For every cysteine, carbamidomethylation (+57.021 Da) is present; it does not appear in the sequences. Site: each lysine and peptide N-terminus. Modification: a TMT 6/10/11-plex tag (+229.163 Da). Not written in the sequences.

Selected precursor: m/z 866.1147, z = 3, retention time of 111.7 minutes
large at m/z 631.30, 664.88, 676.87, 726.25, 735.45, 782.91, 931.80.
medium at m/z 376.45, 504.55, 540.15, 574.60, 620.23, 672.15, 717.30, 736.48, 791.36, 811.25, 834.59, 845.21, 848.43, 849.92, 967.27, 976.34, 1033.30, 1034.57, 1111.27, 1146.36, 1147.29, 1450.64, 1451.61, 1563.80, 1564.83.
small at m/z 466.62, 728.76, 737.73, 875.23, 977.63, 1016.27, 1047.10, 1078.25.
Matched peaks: 376.45 y1, 504.55 y2, 620.23 b9++, 726.25 b11++, 735.45 y4, 736.48 y4 isotope, 791.36 b5, 811.25 b13++, 848.43 y5, 875.23 b14++, 931.80 b15++, 967.27 b16++, 976.34 y6, 1033.30 y7, 1047.10 b17++, 1111.27 b18++, 1450.64 b11, 1451.61 b11 isotope, 1563.80 b12, 1564.83 b12 isotope
Likeliest peptide: GM(ox)QTQSAECLVIGQIACQK
Conf.: 99%
PTMs: oxidation on M2
Precursor error: -0.1 ppm
Share of listed intensity explained: 62%
Cleavages seen: 10 of 18
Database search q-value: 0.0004
Protein match: Selenocysteine-specific elongation factor (EEFSEC, P57772)
Residues: 122-140
Organism: Homo sapiens
Measured neutral mass: 2595.322 Da
Residues the ladder does not order: G1-Q5, S6-C9, L10-V11

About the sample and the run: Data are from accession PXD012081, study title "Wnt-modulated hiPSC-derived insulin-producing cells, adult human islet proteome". Organism of origin: Homo sapiens. The sample: run type: fraction series; material: hiPSC-derived pancreatic endocrine cells and adult pancreatic islets (mixed in TMT pool); extract: basic pH reversed-phase peptide fraction. Proteins were proteolysed with trypsin. Spectra were recorded on Orbitrap Fusion using CID fragmentation. Fragment tolerance: 0.5 m/z.